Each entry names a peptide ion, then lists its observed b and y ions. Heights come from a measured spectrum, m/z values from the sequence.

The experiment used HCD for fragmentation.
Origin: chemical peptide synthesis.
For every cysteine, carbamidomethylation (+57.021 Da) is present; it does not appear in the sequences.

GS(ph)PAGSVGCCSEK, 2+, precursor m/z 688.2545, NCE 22
147.11 3 y1
276.16 2 y2
363.19 2 y3
393.12 10 b4
450.14 2 b5
523.22 3 y4
537.17 3 b6
576.24 100 y11++
636.24 4 b7
659.74 3 y12++
683.25 4 y5
740.27 43 y6
839.34 20 y7
926.37 12 y8
983.39 37 y9
1054.43 6 y10
1151.48 2 y11
1229.40 1 b12

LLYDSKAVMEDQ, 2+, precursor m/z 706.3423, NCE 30
147.08 84 y1
227.18 100 b2
262.10 84 y2
390.24 7 b3
391.15 13 y3
505.27 9 b4
522.19 25 y4
592.30 7 b5
692.29 6 y6
720.39 6 b6
791.43 26 b7
820.39 11 y7
890.50 33 b8
907.42 31 y8
1021.54 16 b9
1022.45 38 y9
1150.58 8 b10
1185.51 90 y10
1265.61 17 b11
1298.59 12 y11

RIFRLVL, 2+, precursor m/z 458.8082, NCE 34
132.10 46 y1
231.17 31 y2
270.19 31 b2
287.18 100 b4++
343.73 38 b5++
393.26 54 b6++
417.26 31 b3
647.42 100 y5
760.51 92 y6

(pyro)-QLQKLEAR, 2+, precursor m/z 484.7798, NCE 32
175.12 15 y1
225.12 12 b2
246.16 32 y2
308.69 16 y5++
353.18 23 b3
372.72 6 y6++
375.20 60 y3
429.26 1 y7++
481.28 4 b4
488.28 100 y4
594.36 15 b5
616.38 49 y5
723.40 5 b6
744.44 5 y6
794.44 2 b7

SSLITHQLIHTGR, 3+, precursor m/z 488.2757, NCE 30
175.07 19 b2
175.12 4 y1
232.14 6 y2
235.63 12 y4++
288.16 16 b3
292.17 2 y5++
333.19 20 y3
401.24 2 b4
412.74 7 y7++
470.25 48 y4
481.27 64 y8++
502.29 2 b5
531.79 100 y9++
583.33 25 y5
588.34 64 y10++
639.35 2 b6
644.88 44 y11++
688.39 15 y12++
696.42 33 y6
767.40 6 b7
824.47 43 y7
880.49 7 b8
961.53 6 y8
993.57 3 b9
1062.58 4 y9

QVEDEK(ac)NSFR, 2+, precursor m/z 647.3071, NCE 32
175.12 41 y1
228.13 21 b2
322.19 14 y2
409.22 28 y3
523.26 61 y4
693.37 51 y5
822.41 51 y6
937.44 61 y7
1066.48 100 y8

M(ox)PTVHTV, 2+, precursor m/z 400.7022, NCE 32
110.07 100 Imm-H
118.09 34 y1
219.13 88 y2
245.10 27 b2
291.64 20 b5++
327.18 27 y6++
342.16 10 b6++
356.19 66 y3
445.21 17 b4
455.26 13 y4
556.31 21 y5
582.27 12 b5
653.36 45 y6

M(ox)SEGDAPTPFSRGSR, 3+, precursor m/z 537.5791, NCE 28
175.12 2 y1
235.07 26 b2
364.12 13 b3
403.72 7 y7++
454.24 3 y8++
502.77 79 y9++
536.17 4 b5
538.29 100 y10++
595.80 23 y11++
607.20 1 b6
624.31 96 y12++
688.83 63 y13++
732.35 38 y14++

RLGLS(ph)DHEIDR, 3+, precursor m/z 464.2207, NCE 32
175.12 36 y1
270.19 2 b2
290.15 10 y2
327.21 6 b3
335.17 36 y5++
392.68 5 y6++
403.23 66 y3
430.19 1 b7++
440.30 6 b4
532.27 100 y4
669.33 9 y5

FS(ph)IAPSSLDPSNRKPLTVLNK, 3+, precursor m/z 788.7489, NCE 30
147.11 3 y1
261.16 5 y2
315.07 7 b2
374.24 5 y3
428.16 6 b3
473.31 2 y4
499.20 8 b4
574.36 2 y5
683.91 49 y12++
741.43 4 y13++
784.49 4 y7
797.97 3 y14++
841.48 5 y15++
885.00 7 y16++
933.53 100 y17++
969.04 30 y18++
1025.59 4 y19++
1366.82 5 y12

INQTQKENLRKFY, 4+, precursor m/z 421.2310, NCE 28
182.08 27 y1
228.13 4 b2
329.15 5 y2
363.72 1 y5++
409.23 1 b10+++
420.74 10 y6++
442.91 6 y10+++
457.24 4 b4
485.26 12 y7++
485.60 14 y11+++
523.61 100 y12+++
549.31 17 y8++
613.35 11 y4
663.86 60 y10++
726.43 1 y5
727.89 6 y11++
840.47 3 y6
969.52 3 y7
1097.61 2 y8

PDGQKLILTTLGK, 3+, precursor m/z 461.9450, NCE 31
147.11 38 y1
204.13 47 y2
213.09 18 b2
263.63 7 b5++
270.11 8 b3
317.22 33 y3
320.18 37 b6++
376.72 14 b7++
398.17 29 b4
418.27 33 y4
433.26 9 b8++
483.78 4 b9++
493.83 4 y9++
519.31 84 y5
526.26 33 b5
586.37 21 y11++
632.40 100 y6
639.35 35 b6
643.89 51 y12++
745.48 63 y7
752.43 21 b7
858.57 20 y8
865.51 6 b8
986.66 7 y9

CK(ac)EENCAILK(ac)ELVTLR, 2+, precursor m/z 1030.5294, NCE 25
175.12 23 y1
288.20 9 y2
331.14 37 b2
389.25 72 y3
460.19 40 b3
488.32 27 y4
589.23 28 b4
601.40 28 y5
703.27 20 b5
730.45 52 y6
863.30 8 b6
900.55 54 y7
934.34 21 b7
1013.64 100 y8
1047.42 21 b8
1126.72 35 y9
1160.51 18 b9
1197.76 35 y10
1330.61 8 b10
1357.79 28 y11
1471.83 42 y12
1572.74 6 b12
1600.87 29 y13
1671.81 21 b13
1729.92 27 y14